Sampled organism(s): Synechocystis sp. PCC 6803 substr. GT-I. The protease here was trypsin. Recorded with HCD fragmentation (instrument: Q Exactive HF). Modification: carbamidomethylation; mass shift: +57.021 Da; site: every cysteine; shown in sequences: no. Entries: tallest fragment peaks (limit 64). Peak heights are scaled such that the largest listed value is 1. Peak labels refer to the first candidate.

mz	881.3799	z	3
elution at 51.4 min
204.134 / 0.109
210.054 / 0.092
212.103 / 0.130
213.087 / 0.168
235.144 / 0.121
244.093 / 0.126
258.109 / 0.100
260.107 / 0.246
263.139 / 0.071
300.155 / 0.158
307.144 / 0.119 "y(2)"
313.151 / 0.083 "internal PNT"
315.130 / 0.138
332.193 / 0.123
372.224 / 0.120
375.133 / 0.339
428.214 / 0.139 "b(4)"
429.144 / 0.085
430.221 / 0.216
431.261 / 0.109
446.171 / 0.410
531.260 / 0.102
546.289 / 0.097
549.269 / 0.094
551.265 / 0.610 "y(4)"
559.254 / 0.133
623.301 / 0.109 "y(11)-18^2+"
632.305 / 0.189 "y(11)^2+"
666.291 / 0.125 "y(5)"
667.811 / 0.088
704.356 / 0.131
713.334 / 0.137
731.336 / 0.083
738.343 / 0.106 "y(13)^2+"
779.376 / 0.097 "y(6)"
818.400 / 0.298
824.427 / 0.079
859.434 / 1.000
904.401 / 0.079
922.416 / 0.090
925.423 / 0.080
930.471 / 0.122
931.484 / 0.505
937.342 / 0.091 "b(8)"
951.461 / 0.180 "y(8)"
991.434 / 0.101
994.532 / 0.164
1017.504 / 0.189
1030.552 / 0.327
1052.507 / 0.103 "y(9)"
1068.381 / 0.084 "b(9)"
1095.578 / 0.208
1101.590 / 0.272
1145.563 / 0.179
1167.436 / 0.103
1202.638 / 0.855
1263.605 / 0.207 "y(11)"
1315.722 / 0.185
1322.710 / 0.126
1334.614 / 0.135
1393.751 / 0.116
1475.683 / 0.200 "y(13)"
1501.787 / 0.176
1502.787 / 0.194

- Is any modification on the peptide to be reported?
  Yes, as follows: oxidation on M7.

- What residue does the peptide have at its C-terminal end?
  K (lysine).

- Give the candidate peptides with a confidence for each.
  1. AINESDM(+15.99)CMVPDPNTATIDPFCK - 90%
2. AINESDMCM(+15.99)VPDPNTATIDPFCK - 5%
Localization is not certain.
Apparently also in the isolation window: MQDAITAVINSADVQGK, 2+, precursor 880.95. Ions: y(2) 204.134, b(2) 260.107, y(3) 332.193, b(3) 375.133, y(4) 431.261, b(4) 446.171, y(5) 546.289, b(5) 559.254, y(7) 704.356, b(7) 731.336, y(8) 818.400, y(9) 931.484, y(10) 1030.552, y(11) 1101.590, y(12) 1202.638, y(13) 1315.722, y(15) 1501.787